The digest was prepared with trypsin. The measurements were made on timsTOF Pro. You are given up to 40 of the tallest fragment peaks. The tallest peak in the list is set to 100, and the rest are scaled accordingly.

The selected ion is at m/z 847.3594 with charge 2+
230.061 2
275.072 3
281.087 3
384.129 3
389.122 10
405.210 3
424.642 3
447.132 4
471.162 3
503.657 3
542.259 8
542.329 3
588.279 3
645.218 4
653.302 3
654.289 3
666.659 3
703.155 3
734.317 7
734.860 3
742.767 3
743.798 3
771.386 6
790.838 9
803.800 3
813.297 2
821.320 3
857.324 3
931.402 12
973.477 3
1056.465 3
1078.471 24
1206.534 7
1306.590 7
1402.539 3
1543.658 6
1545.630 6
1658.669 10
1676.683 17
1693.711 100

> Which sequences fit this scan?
{"NNC(+57.02)VQFC(+57.02)QTHETR": "confident, 99%"}

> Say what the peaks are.
405.210 is y3 | 542.259 is y4 | 771.386 is y6 | 931.402 is y7 | 1078.471 is y8 | 1206.534 is y9 | 653.302 is y10(2+) | 389.122 is b3 | 471.162 is b4-17 | 1693.711 is prec

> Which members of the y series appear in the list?
y3, y4, y6, y7, y8, y9 and y10.

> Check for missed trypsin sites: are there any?
No missed sites.

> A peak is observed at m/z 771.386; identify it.
That's y6 at m/z 771.386, in other words the last 6 residues (QTHETR), charge 1+.